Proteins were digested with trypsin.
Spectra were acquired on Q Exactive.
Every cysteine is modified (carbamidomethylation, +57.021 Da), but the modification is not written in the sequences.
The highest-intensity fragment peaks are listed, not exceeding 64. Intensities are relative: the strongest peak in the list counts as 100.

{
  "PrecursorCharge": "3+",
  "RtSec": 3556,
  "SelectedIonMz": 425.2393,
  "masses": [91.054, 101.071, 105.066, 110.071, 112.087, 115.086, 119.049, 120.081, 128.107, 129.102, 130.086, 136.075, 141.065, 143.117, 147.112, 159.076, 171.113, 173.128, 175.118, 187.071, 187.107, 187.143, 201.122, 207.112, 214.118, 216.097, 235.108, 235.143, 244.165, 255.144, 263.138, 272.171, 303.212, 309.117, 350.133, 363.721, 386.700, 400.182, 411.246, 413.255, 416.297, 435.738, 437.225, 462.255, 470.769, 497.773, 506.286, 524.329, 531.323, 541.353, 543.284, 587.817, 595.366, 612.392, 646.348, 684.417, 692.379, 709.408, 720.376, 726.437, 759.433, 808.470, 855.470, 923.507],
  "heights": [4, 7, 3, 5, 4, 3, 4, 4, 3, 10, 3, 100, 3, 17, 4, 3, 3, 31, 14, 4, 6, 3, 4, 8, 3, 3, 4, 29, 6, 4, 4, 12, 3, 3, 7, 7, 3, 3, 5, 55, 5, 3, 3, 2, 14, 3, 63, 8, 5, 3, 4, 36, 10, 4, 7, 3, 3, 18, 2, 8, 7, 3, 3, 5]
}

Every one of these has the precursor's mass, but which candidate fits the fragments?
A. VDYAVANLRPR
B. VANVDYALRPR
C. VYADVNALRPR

(C)

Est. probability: 0.99
Fragment annotation: [(175.12, "y1"), (272.17, "y2"), (541.35, "y4"), (612.39, "y5"), (726.44, "y6"), (363.72, "y6^2"), (413.26, "y7^2"), (470.77, "y8^2"), (506.29, "y9^2"), (587.82, "y10^2"), (263.14, "b2"), (255.14, "y2-NH3"), (411.25, "y3-NH3"), (524.33, "y4-NH3"), (595.37, "y5-NH3"), (709.41, "y6-NH3"), (808.47, "y7-NH3"), (923.51, "y8-NH3"), (462.26, "y8-NH3^2"), (497.77, "y9-NH3^2"), (235.14, "a2"), (159.08, "internal-AD-CO"), (187.07, "internal-AD"), (207.11, "internal-YA-CO"), (214.12, "internal-VN"), (235.11, "internal-YA"), (350.13, "internal-YAD"), (400.18, "internal-ADVN"), (112.09, "Imm-R-NH3"), (136.08, "Imm-Y")]